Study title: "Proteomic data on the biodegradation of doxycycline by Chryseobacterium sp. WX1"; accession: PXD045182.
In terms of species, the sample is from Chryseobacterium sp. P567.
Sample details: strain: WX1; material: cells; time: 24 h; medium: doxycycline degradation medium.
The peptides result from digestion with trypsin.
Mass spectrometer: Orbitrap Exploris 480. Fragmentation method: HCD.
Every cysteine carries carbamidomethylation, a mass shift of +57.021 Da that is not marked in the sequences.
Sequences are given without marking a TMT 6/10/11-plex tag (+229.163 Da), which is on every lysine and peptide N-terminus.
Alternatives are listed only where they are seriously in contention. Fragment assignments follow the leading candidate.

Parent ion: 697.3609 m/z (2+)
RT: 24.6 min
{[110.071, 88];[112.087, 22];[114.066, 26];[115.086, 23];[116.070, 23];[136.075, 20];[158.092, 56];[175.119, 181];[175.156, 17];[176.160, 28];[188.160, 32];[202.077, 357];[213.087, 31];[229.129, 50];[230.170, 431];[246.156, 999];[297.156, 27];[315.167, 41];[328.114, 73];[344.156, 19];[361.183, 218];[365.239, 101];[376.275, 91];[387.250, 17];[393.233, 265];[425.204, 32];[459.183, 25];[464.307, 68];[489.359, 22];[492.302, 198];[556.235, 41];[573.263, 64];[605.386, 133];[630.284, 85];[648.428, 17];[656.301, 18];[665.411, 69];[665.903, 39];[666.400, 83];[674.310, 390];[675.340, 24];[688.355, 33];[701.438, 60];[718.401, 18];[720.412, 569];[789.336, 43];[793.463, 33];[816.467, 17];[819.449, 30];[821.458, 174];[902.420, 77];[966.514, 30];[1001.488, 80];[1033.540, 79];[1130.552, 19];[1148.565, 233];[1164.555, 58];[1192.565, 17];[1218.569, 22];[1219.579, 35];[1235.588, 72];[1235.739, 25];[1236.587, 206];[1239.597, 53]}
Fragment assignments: 175.119 (y1+ +R), 246.156 (y2+ +A), 361.183 (y3+ +D), 573.263 (y5+ +PD), 789.336 (y7+ +ES), 902.420 (y8+ +L), 1001.488 (y9+ +V), 393.233 (b1+ +Y), 492.302 (b2+ +V), 605.386 (b3+ +L), 821.458 (b5+ +ES), 1033.540 (b7+ +PD), 1148.565 (b8+ +D), 158.092 (y1-NH3+), 229.129 (y2-NH3+), 344.156 (y3-NH3+), 459.183 (y4-NH3+), 556.235 (y5-NH3+), 1130.552 (b8-H2O+), 365.239 (a1+), 464.307 (a2+), 793.463 (a5+), 688.355 (parent-H2O++), 213.087 (int(PD)), 328.114 (int(PDD)), 112.087 (imm(R-NH3)), 136.075 (imm(Y)), 230.170 (whole tag)
Possible peptides:
- YVLESPDDAR (confidence 99%)
Modifications: only the fixed ones
Precursor mass error: -1.1 ppm
Cleavages seen: 7 of 9
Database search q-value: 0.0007
Observed mass: 1392.707 Da
Residues whose order the peaks leave open: E4-S5, P6-D7